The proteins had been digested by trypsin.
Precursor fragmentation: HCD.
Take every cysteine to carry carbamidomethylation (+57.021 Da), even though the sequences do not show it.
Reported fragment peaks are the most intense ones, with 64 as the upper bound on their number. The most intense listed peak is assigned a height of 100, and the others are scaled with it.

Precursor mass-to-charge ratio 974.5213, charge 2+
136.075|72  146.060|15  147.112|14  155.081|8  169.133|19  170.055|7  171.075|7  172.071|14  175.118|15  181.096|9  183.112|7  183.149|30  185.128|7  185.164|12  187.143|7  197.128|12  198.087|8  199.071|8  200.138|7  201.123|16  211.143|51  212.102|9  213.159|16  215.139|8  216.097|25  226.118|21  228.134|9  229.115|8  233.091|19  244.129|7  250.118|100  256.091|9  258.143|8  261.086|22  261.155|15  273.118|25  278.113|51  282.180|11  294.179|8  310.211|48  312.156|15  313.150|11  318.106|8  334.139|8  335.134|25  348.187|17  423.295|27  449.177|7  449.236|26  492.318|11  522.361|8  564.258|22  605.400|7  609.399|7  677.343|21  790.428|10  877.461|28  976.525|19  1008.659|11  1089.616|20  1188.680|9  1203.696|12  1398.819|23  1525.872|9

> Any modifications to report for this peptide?
No, none.

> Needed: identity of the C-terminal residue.
K = lysine.

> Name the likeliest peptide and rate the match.
NYGNTPLVIVSLLDTSNK, 99%

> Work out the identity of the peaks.
immonium Y 136.075, y(1) 147.112, internal-GN 172.071, internal-SL-H2O 183.112, internal-PL-CO 183.149, internal-LV-CO 185.164, internal-NT-H2O 198.087, internal-SL 201.123, internal-PL 211.143, internal-LV 213.159, internal-NT 216.097, y(2)-NH3 244.129, a(2) 250.118, b(2)-NH3 261.086, y(2) 261.155, internal-GNT 273.118, b(2) 278.113, internal-PLV 310.211, internal-NTP 313.150, b(3)-NH3 318.106, b(3) 335.134, y(3) 348.187, internal-PLVI 423.295, b(4) 449.177, y(4) 449.236, internal-PLVIV 522.361, y(5) 564.258, internal-PLVIVS 609.399, y(6) 677.343, y(7) 790.428, y(8) 877.461, y(9) 976.525, y(10) 1089.616, y(11) 1188.680, y(13) 1398.819

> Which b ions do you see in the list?
b2, b3 and b4.

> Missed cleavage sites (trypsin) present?
Count: 0.